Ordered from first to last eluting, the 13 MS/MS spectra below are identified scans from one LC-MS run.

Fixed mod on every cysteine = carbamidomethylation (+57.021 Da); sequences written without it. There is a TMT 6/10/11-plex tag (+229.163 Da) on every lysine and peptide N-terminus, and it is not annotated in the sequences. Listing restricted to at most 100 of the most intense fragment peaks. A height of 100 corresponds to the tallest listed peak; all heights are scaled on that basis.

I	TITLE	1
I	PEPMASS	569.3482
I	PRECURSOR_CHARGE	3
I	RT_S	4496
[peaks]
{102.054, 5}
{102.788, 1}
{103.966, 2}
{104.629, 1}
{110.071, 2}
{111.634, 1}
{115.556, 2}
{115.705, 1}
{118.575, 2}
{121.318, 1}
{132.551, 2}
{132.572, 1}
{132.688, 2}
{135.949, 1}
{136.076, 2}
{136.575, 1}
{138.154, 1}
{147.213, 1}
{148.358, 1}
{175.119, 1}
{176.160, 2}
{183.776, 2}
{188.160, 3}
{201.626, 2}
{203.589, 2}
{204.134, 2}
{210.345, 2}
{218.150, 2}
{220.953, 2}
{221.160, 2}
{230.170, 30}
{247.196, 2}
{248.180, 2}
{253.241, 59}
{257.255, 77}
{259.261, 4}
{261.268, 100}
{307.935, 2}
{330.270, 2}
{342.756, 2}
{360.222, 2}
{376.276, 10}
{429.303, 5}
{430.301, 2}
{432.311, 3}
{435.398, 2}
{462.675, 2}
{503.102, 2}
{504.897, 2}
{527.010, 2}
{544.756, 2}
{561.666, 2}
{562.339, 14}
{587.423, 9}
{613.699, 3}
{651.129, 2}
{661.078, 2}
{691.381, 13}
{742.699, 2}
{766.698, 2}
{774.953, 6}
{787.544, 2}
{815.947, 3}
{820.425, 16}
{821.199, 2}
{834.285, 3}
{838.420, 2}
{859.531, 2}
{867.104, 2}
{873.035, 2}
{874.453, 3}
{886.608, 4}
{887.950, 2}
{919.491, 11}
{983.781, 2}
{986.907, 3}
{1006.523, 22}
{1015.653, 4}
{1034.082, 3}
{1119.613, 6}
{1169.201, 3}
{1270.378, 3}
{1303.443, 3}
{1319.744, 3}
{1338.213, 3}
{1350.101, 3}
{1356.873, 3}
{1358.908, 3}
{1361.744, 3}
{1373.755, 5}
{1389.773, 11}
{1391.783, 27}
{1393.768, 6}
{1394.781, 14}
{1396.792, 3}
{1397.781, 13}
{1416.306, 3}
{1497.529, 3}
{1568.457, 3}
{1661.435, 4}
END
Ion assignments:
- tag ion, 230.170
- y7, 1006.523
- y5, 820.425
- y3, 562.339
- y4, 691.381
- y6, 919.491
- y1, 376.276
- b1, 587.423
- y8, 1119.613
- imm. E, 102.054
- b5, 1015.653
- b4, 886.608
- b3, 787.544
Plausible peptides: {"KISVEEGEK": "high"}
Molecular formula: C67[13C]12H135N14[15N]3O23 | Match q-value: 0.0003 | Organism: Mytilus galloprovincialis | Order not shown by the fragments: G7-E8

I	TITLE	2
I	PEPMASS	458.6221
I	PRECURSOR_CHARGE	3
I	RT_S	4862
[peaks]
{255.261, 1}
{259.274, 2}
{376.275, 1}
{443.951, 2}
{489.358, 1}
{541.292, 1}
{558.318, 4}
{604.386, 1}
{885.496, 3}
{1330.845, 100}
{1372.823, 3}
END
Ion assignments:
- b3, 558.318
- b6, 885.496
- y1, 376.275
- b3-17, 541.292
- y3, 604.386
- y2, 489.358
Plausible peptides: {"RGDIVDIK": "fairly high"}
Molecular formula: C55[13C]8H110N14[15N]2O17 | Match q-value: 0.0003 | Organism: Mytilus galloprovincialis | Order not shown by the fragments: R1-D3, I4-V5

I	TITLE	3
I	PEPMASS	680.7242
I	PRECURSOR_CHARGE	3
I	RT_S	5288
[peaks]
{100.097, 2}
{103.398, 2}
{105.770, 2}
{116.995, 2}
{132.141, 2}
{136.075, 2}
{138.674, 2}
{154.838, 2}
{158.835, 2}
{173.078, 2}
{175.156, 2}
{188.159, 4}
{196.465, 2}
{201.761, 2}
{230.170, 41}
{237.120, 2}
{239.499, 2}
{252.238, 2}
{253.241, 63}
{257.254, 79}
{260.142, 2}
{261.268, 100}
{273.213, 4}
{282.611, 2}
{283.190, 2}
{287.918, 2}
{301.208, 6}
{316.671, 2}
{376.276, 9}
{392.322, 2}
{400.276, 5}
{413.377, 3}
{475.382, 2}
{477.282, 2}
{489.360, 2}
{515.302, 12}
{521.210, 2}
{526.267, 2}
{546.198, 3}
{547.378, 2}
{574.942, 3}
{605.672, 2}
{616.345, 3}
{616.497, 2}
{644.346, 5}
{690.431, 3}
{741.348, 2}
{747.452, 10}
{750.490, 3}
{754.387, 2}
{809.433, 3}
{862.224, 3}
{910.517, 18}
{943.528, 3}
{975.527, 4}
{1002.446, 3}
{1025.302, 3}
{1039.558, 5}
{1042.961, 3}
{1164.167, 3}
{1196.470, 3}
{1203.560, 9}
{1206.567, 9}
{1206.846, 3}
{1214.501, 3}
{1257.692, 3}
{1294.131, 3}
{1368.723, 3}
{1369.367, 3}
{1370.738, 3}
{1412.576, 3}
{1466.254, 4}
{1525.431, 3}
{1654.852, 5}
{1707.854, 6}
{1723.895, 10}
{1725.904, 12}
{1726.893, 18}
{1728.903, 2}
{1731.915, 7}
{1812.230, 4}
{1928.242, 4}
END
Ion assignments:
- tag ion, 230.170
- y6, 910.517
- b3, 515.302
- y5, 747.452
- y1, 376.276
- b1, 301.208
- y7, 1039.558
- b2, 400.276
- b4, 644.346
- a1, 273.213
- y4, 690.431
- a4, 616.345
- imm. Y, 136.075
- y2, 489.360
Plausible peptides: {"AVDEKEYGSNLK": "fairly high"}
Molecular formula: C82[13C]12H153N18[15N]3O28 | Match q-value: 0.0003 | Organism: Mytilus galloprovincialis | Order not shown by the fragments: S9-N10

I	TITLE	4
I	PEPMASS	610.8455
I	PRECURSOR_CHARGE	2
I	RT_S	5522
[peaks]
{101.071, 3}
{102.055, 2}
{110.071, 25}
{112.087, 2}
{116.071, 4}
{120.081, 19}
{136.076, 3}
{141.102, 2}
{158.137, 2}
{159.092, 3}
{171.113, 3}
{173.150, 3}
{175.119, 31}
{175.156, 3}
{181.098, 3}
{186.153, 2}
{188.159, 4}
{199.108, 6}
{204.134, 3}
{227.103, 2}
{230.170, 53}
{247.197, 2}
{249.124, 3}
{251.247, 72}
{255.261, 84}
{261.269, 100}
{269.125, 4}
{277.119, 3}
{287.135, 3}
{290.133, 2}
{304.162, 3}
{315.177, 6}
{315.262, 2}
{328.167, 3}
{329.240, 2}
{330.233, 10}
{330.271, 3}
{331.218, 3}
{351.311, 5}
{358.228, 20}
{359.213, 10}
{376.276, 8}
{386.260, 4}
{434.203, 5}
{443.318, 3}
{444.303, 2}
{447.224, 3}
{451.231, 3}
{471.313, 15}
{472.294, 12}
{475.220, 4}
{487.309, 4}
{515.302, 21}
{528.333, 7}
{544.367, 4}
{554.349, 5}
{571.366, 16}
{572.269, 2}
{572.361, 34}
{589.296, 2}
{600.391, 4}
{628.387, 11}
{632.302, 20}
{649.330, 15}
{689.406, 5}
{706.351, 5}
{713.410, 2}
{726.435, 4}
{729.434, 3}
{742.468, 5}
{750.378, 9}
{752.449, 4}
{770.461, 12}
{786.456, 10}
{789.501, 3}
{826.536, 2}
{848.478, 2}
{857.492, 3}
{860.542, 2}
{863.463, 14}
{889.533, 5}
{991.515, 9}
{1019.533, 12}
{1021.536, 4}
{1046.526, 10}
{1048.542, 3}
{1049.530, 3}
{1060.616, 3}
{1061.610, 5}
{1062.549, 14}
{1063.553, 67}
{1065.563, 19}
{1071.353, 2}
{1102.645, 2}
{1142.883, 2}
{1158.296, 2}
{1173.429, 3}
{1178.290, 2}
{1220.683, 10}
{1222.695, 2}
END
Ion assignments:
- tag ion, 230.170
- b3, 572.361
- y1, 175.119
- b1, 358.228
- y5-17, 632.302
- imm. F, 120.081
- y5, 649.330
- b2, 471.313
- y7, 863.463
- b5, 770.461
- a1, 330.233
- prec, 1220.683
- y6, 750.378
- a5, 742.468
- b3-18, 554.349
- y3-17, 434.203
- b5-18, 752.449
- PTFE internal, 475.220
- a3, 544.367
- y2-17, 287.135
- y2, 304.162
- imm. Q, 101.071
- y3, 451.231
- TPTF internal, 447.224
- a2, 443.318
- imm. E, 102.055
- imm. R-17, 112.087
Plausible peptides: {"QLTPTFER": "high"}
Molecular formula: C52[13C]4H90N13[15N]O16 | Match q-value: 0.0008 | Organism: Mytilus galloprovincialis | Order not shown by the fragments: P4-T5

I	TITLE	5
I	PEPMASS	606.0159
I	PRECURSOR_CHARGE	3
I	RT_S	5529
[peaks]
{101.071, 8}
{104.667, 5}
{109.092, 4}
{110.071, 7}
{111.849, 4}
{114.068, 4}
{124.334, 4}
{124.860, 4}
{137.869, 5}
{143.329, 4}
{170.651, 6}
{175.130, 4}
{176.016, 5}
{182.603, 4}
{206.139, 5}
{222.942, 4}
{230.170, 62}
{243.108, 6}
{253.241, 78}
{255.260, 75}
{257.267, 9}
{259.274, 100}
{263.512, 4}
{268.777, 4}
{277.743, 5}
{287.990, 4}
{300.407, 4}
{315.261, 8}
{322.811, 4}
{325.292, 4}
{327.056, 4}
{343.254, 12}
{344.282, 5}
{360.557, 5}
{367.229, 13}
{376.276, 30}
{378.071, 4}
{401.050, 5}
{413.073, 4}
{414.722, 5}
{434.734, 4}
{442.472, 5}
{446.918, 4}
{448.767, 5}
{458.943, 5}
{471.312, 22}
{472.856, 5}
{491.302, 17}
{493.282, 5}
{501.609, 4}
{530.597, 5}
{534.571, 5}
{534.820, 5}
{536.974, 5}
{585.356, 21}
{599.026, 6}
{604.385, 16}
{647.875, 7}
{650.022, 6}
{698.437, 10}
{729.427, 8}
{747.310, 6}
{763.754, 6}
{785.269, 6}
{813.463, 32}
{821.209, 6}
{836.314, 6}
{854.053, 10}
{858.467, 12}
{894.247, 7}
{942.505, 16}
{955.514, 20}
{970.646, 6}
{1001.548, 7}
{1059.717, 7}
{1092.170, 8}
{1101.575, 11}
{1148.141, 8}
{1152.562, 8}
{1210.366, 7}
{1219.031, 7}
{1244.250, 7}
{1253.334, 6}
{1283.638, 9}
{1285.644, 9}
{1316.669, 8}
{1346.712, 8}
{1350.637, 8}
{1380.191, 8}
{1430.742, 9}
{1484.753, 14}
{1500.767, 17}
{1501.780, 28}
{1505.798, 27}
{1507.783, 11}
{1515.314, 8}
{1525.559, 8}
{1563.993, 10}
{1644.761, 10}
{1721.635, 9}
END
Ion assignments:
- tag ion, 230.170
- b5, 813.463
- y1, 376.276
- b2, 471.312
- b3, 585.356
- y2, 491.302
- y3, 604.385
- b6, 942.505
- b1, 343.254
- y7-17, 1101.575
- b4, 698.437
- a1, 315.261
- imm. Q, 101.071
- y6-18^2, 493.282
Plausible peptides: {"LQNIDENRIDK": "high"}
Molecular formula: C72[13C]8H136N20[15N]2O25 | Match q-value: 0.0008 | Organism: Mytilus galloprovincialis | Order not shown by the fragments: N7-R8

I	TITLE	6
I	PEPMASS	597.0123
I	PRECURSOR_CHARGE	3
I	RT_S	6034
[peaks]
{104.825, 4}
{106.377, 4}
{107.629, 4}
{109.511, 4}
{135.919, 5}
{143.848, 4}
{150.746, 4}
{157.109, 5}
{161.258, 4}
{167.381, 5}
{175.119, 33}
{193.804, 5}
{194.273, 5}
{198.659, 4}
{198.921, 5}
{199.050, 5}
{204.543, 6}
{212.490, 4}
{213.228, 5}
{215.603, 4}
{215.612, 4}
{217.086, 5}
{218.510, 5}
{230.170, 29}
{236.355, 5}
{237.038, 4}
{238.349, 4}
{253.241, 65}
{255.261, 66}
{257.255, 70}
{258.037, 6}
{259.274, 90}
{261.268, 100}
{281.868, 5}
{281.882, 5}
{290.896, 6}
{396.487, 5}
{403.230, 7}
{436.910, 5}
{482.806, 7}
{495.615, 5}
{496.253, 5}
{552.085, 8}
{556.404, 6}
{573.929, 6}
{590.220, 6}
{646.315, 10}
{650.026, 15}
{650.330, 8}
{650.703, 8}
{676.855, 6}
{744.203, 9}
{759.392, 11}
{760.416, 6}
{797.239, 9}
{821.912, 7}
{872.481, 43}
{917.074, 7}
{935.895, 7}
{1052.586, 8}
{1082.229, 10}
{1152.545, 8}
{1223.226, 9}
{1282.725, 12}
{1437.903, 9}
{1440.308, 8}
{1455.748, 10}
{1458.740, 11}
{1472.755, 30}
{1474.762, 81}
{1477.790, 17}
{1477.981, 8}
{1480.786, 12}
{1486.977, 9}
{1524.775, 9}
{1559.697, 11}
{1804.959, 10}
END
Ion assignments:
- y7, 872.481
- y1, 175.119
- tag ion, 230.170
- y6, 759.392
- y5, 646.315
- y3, 403.230
- y1-18, 157.109
Plausible peptides: {"GASKDILNEVER": "fairly high"}
Molecular formula: C71[13C]8H135N19[15N]2O25 | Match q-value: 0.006 | Organism: Mytilus galloprovincialis | Order not shown by the fragments: G1-D5, N8-E9, V10-E11

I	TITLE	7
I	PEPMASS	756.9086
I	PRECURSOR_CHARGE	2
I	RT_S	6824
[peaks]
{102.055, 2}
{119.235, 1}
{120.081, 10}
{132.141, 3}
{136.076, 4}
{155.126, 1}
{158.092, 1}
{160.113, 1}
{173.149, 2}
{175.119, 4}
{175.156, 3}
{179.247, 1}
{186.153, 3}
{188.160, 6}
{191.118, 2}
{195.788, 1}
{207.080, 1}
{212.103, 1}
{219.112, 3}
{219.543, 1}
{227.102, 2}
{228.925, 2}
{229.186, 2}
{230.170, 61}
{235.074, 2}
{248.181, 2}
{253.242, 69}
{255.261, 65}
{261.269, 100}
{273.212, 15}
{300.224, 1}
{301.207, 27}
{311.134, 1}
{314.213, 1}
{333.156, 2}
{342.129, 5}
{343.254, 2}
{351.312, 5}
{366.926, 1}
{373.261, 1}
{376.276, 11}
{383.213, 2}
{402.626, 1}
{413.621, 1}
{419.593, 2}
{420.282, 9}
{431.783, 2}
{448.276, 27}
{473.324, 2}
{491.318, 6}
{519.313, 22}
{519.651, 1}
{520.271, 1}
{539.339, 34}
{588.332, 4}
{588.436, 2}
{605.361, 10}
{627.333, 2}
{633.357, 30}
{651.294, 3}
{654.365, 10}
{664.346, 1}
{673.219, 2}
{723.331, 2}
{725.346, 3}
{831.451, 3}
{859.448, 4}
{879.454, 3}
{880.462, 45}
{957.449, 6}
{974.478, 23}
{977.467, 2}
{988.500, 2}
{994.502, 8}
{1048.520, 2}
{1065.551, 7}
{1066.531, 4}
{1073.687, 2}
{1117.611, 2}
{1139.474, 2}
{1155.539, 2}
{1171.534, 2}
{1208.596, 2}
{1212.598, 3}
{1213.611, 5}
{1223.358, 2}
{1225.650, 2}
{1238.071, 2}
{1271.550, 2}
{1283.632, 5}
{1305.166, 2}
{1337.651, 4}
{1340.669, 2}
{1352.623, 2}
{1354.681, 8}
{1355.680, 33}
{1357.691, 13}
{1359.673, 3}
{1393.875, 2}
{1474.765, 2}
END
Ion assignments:
- tag ion, 230.170
- y5, 880.462
- y2, 539.339
- b4, 633.357
- b1, 301.207
- b2, 448.276
- b7, 974.478
- b3, 519.313
- a1, 273.212
- y1, 376.276
- a4, 605.361
- y3, 654.365
- imm. F, 120.081
- a2, 420.282
- y6, 994.502
- y7, 1065.551
- a3, 491.318
- b7-17, 957.449
- PED internal, 342.129
- b6, 859.448
- imm. Y, 136.076
- a6, 831.451
- imm. E, 102.055
- y7-17, 1048.520
- FAN internal, 333.156
Plausible peptides: {"AFANPEDYK": "high"}
Molecular formula: C64[13C]8H107N13[15N]2O20 | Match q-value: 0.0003 | Organism: Mytilus galloprovincialis | Order not shown by the fragments: P5-E6

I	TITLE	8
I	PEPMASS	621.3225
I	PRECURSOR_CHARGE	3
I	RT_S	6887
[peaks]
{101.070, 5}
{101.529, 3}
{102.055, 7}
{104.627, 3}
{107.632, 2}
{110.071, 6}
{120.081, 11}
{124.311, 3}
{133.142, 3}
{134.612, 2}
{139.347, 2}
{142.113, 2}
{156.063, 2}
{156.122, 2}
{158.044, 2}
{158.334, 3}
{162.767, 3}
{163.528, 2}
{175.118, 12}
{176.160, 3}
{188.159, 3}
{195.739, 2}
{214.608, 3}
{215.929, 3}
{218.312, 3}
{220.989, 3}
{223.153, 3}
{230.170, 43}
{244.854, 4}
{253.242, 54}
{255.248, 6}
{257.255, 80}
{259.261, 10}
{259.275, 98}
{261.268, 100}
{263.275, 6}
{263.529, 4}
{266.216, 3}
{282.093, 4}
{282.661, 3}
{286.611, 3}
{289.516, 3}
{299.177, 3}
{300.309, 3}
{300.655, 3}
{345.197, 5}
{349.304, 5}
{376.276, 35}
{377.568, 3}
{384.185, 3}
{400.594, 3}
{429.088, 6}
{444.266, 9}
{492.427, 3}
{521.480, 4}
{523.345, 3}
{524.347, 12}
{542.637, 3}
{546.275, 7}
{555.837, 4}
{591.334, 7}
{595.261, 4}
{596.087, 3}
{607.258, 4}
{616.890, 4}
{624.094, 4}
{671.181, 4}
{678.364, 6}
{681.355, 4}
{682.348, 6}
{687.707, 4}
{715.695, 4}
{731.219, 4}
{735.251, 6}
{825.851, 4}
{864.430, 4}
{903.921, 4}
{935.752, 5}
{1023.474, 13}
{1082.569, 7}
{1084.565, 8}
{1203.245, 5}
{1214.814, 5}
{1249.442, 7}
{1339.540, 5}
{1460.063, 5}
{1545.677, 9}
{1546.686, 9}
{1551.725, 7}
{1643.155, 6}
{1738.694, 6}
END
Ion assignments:
- tag ion, 230.170
- b7, 1023.474
- y1, 175.118
- imm. F, 120.081
- b2, 444.266
- imm. E, 102.055
- b3, 591.334
- b4, 678.364
- b1, 345.197
Plausible peptides: {"DVFSETDKFCR": "fairly high"}
Molecular formula: C76[13C]8H130N18[15N]2O25S | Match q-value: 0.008 | Organism: Mytilus galloprovincialis | Order not shown by the fragments: E5-D7, K8-C10

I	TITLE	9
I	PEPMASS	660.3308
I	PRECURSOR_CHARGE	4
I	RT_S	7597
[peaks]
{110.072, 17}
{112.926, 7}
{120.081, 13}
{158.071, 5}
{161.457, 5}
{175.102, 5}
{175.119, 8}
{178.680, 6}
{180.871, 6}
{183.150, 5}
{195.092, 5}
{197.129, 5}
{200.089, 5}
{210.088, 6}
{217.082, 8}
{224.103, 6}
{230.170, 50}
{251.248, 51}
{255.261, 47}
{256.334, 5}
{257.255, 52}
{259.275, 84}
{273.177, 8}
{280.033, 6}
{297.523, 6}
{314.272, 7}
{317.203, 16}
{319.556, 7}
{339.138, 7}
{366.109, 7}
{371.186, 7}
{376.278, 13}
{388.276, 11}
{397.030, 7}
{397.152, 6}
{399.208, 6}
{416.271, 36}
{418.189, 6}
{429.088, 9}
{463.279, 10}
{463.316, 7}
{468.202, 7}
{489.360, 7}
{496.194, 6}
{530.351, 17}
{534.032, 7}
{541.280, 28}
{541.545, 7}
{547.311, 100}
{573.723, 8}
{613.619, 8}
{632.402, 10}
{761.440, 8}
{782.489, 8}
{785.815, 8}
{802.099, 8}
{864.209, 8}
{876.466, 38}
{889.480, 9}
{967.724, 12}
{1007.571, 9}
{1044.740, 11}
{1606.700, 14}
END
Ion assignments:
- b3, 547.311
- tag ion, 230.170
- b6, 876.466
- b2, 416.271
- y3, 530.351
- b1, 317.203
- y1, 376.278
- imm. F, 120.081
- a2, 388.276
- b5, 761.440
Plausible peptides: {"SVMITDGPDDNGNMFERPGK": "fairly high"}
Molecular formula: C106[13C]8H182N28[15N]2O37S2 | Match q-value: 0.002 | Organism: Mytilus galloprovincialis | Order not shown by the fragments: I4-T5, G7-R17, P18-G19

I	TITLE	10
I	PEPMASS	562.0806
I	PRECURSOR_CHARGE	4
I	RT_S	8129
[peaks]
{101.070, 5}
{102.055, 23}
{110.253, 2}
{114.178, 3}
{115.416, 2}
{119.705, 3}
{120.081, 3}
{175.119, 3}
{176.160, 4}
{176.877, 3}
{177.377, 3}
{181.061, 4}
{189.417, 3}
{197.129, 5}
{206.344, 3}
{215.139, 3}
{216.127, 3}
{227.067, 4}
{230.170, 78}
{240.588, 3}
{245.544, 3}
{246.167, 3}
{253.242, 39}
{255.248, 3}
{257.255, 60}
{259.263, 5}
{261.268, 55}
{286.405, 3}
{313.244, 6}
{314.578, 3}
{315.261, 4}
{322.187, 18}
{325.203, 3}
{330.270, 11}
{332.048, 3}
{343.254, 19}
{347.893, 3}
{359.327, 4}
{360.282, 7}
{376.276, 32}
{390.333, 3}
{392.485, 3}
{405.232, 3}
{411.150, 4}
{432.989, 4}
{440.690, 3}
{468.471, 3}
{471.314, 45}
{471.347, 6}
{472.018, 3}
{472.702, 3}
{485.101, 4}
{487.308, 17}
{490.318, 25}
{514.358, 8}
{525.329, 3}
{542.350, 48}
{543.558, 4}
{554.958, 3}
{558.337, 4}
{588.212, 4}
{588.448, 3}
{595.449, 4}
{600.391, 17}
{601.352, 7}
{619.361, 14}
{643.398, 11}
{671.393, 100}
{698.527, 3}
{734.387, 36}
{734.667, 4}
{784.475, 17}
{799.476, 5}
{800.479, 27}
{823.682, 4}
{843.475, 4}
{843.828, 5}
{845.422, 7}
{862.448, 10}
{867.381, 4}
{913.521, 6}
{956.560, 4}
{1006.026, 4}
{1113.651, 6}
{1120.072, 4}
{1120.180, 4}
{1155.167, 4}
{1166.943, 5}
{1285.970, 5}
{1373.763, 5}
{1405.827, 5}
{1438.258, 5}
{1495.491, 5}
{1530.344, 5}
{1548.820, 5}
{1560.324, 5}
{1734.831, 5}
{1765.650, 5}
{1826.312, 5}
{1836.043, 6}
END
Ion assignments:
- b4, 671.393
- tag ion, 230.170
- b3, 542.350
- b2, 471.314
- y4, 734.387
- y1, 376.276
- y2, 490.318
- imm. E, 102.055
- b1, 343.254
- b5, 784.475
- IEK internal, 600.391
- y3, 619.361
- a4, 643.398
- y5, 862.448
- a3, 514.358
- y3-18, 601.352
- y5-17, 845.422
- b6, 913.521
- imm. Q, 101.070
- y10-18^2, 843.475
- a1, 315.261
- b3-17, 525.329
Plausible peptides: {"LQAEIEKLQDENK": "high"}
Molecular formula: C90[13C]12H172N21[15N]3O31 | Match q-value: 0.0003 | Order not shown by the fragments: K7-L8

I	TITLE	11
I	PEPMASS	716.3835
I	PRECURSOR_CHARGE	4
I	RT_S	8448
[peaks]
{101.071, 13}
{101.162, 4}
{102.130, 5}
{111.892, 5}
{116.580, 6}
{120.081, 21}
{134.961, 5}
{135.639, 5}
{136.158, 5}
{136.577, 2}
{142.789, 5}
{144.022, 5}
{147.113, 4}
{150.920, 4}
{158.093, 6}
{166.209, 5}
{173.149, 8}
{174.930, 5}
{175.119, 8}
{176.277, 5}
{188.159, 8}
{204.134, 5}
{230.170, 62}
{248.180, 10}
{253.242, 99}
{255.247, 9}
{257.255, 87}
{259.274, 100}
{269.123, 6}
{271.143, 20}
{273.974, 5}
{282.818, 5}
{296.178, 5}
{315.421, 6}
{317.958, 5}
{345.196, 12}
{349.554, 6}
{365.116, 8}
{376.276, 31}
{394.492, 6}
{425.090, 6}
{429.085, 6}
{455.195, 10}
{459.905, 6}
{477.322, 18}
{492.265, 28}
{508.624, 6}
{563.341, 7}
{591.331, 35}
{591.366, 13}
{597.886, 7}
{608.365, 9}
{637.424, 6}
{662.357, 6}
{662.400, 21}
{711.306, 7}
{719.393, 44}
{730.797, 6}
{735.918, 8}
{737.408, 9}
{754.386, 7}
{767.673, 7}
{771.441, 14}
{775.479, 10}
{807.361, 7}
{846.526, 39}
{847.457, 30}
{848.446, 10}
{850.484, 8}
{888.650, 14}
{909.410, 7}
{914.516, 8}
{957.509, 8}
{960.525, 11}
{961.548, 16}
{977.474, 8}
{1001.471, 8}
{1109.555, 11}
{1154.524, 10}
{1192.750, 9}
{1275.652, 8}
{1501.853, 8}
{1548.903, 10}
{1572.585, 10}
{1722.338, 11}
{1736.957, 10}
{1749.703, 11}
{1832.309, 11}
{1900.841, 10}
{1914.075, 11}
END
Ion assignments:
- tag ion, 230.170
- b4, 719.393
- y6, 846.526
- b3, 591.331
- y1, 376.276
- b5, 847.457
- b2, 492.265
- y4, 662.400
- imm. F, 120.081
- y2, 477.322
- y7, 961.548
- imm. Q, 101.071
- y3, 591.366
- b1, 345.196
- b6, 960.525
- y5, 775.479
- a3, 563.341
Plausible peptides: {"DFVQQLANAERERDDALANTK": "high"}
Molecular formula: C116[13C]8H202N34[15N]2O41 | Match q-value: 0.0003 | Organism: Mytilus galloprovincialis | Order not shown by the fragments: A7-D14

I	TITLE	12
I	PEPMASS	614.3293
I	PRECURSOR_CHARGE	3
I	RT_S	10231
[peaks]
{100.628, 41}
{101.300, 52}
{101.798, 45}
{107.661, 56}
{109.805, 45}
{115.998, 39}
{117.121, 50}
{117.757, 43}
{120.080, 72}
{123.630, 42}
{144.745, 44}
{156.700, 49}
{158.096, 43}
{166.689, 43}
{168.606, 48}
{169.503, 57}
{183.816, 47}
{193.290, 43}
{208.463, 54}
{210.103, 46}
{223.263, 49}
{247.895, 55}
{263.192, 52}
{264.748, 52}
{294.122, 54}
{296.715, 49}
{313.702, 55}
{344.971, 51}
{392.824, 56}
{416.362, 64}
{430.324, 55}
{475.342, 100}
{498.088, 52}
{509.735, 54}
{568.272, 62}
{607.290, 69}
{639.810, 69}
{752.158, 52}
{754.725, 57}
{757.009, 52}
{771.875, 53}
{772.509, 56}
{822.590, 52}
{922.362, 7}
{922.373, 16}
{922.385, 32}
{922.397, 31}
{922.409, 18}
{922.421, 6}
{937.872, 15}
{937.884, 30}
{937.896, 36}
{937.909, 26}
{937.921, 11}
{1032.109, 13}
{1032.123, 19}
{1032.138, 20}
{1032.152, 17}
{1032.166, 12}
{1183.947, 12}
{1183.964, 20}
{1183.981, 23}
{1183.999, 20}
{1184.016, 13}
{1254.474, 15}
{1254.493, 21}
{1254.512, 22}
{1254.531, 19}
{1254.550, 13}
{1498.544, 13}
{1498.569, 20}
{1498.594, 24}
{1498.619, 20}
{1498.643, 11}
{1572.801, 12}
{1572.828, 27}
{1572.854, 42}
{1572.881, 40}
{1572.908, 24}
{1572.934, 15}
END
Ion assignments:
- y2, 475.342
- imm. F, 120.080
- b3, 607.290
- y5, 772.509
- b6, 922.397
Plausible peptides: {"FDDEADFPSLVK": "fairly high"}
Molecular formula: C79[13C]8H131N15[15N]2O26 | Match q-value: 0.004 | Organism: Mytilus galloprovincialis | Order not shown by the fragments: F1-D3, E4-D6, P8-L10, V11-K12

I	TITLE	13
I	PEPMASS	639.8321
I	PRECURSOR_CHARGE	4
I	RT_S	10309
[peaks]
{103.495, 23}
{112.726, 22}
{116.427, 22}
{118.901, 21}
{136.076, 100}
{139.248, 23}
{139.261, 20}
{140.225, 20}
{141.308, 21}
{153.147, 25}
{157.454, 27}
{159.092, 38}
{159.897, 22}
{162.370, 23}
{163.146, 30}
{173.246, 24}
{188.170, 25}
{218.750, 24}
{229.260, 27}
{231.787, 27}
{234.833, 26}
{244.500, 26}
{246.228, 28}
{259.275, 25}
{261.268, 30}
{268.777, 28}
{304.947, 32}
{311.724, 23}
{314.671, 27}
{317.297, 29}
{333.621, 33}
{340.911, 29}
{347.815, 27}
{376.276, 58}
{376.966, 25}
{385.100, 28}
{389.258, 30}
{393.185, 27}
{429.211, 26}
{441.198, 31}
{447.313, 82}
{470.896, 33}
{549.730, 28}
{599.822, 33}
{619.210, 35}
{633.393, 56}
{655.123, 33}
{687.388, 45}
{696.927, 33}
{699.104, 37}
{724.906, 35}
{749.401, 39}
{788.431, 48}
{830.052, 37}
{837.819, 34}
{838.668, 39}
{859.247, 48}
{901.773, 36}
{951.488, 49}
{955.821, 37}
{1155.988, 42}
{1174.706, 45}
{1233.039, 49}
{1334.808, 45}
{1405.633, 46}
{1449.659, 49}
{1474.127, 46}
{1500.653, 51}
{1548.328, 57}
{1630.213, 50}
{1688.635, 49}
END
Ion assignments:
- imm. Y, 136.076
- y2, 447.313
- y1, 376.276
- y3, 633.393
- b6, 788.431
- b5, 687.388
- imm. W, 159.092
Plausible peptides: {"AVTGETYMLNQDEELWAK": "fairly high"}
Molecular formula: C108[13C]8H180N24[15N]2O36S | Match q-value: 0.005 | Organism: Mytilus galloprovincialis | Order not shown by the fragments: A1-E5, Y7-L15

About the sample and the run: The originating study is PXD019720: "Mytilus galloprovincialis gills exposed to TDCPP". The material is from Mytilus galloprovincialis. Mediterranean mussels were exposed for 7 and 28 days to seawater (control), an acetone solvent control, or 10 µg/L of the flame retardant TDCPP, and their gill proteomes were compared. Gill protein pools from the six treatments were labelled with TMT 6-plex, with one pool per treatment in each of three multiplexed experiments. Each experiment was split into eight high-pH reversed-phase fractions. Sample details: run type: fraction series; material: gills; mixed conditions: control, solvent control (acetone) and TDCPP 10 µg/L at 7 and 28 days; extract: high pH reversed-phase peptide fraction; fraction: fraction 4. The enzyme used for digestion was trypsin. The data come from LTQ Orbitrap Elite.